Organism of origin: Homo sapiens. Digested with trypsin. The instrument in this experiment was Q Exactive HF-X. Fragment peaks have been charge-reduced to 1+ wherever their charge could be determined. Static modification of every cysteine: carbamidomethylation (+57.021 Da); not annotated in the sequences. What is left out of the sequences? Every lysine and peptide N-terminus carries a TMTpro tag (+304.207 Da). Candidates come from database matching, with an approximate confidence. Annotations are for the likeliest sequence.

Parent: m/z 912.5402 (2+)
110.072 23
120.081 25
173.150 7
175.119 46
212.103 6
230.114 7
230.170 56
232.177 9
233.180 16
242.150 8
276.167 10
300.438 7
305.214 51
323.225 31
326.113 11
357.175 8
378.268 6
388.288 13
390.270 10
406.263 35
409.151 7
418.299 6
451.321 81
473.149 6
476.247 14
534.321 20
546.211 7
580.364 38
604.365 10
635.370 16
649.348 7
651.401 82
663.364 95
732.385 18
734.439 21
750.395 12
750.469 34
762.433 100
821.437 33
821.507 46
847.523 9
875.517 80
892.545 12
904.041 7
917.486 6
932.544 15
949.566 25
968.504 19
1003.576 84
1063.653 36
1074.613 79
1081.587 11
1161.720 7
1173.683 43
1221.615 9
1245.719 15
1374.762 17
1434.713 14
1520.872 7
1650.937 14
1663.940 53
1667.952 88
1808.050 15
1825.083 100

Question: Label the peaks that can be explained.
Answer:
internal LQ: 242.15
whole tag: 305.21
internal QEV: 357.18
a1: 378.27
b1: 406.26
y1: 451.32
b2: 534.32
y2: 580.36
a3: 635.37
y3: 651.40
b3: 663.36
a4: 734.44
y4: 750.47
b4: 762.43
y5: 821.51
a5: 847.52
b5: 875.52
y6-NH3: 932.54
y6: 949.57
b6: 1003.58
b7: 1074.61
y8: 1161.72
b8: 1173.68

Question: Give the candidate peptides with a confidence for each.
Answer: TQEVLQAVAEK [0.99]